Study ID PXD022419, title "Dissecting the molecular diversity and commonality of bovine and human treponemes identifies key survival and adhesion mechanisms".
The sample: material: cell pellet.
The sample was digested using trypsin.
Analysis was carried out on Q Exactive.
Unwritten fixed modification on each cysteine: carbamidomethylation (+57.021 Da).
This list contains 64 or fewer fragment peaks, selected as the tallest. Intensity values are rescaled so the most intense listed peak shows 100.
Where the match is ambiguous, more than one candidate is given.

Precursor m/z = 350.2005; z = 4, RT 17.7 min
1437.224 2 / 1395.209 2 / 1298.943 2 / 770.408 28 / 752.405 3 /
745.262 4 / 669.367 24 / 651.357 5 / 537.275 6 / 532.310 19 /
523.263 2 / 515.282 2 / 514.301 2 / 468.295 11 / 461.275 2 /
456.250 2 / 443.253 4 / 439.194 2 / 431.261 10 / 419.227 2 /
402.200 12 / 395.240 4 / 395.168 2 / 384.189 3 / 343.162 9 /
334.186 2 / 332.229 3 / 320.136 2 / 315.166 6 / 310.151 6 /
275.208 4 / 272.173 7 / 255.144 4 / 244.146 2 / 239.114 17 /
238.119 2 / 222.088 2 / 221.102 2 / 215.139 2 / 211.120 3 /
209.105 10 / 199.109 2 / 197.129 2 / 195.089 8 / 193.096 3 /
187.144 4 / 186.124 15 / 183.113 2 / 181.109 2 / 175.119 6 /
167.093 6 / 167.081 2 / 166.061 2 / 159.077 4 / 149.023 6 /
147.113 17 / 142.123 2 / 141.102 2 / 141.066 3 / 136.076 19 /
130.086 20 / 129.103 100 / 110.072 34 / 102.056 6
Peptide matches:
1) SKGEIITHAEGKK 99%
Mods: none
Molecular formula: C60H104N18O20
Calculated monoisotopic mass: 1396.7674 Da
Error: +3.9 ppm
Intensity explained: 56%
Backbone bonds with an ion: 8 of 12
Measured neutral mass: 1396.773 Da
Stretches of unproven order: S1-E4, I6-T7
Interpreted peaks: [(129.103, "y(1)-H2O"), (110.072, "Imm-H"), (669.367, "y(6)"), (130.086, "y(1)-NH3"), (532.310, "y(5)"), (147.113, "y(1)"), (402.200, "b(4)"), (315.166, "internal KGE"), (310.151, "internal THA"), (102.056, "Imm-E"), (651.357, "y(6)-H2O"), (255.144, "b(3)-H2O"), (275.208, "y(2)"), (332.229, "y(3)"), (752.405, "y(7)-H2O"), (384.189, "b(4)-H2O"), (461.275, "y(4)"), (515.282, "b(5)"), (199.109, "b(2)-NH3"), (514.301, "y(5)-H2O"), (439.194, "internal THAE"), (395.168, "internal HAEG")]